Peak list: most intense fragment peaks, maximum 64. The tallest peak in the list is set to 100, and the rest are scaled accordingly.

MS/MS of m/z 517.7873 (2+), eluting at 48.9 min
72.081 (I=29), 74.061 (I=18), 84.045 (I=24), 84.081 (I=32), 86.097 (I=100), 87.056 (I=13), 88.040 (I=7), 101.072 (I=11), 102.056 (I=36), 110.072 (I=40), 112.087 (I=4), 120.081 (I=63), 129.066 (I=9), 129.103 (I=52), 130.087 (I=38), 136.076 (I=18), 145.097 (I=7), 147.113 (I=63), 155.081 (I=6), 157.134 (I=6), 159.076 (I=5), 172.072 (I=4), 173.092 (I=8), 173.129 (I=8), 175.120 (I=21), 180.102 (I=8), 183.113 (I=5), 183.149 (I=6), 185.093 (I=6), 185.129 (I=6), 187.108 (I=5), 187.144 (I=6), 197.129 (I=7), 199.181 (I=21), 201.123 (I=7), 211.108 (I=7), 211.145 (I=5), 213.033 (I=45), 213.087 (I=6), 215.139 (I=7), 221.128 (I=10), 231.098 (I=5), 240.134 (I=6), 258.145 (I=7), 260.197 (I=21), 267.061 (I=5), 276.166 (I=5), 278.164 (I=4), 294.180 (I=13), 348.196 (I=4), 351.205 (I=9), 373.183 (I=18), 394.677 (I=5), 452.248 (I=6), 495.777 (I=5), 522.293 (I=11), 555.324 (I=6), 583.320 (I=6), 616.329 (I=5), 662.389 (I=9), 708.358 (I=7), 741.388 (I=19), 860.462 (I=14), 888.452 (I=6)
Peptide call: TRDPITGFK
Probability correct: 0.99
Mods: none
Elemental formula: C46H75N13O14
Precursor error: +4.3 ppm
Intensity explained: 50%
Cleavages seen: 5 of 8
Assignments:
* 86.097 = Imm-L/I
* 120.081 = Imm-F
* 147.113 = y1
* 129.103 = y1-H2O
* 130.087 = y1-NH3
* 84.081 = Imm-K-NH3
* 741.388 = b7
* 74.061 = a1
* 373.183 = b3
* 860.462 = a8
* 294.180 = y2
* 662.389 = y6
* 351.205 = y3
* 88.040 = Imm-D
* 888.452 = b8
* 555.324 = a5
* 583.320 = b5
* 452.248 = y4
* 112.087 = Imm-R-NH3

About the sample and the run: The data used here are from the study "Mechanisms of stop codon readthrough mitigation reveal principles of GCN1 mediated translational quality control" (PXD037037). Species in the dataset: Caenorhabditis elegans and Homo sapiens. Protease used: trypsin. Run on Q Exactive HF, fragmented with HCD.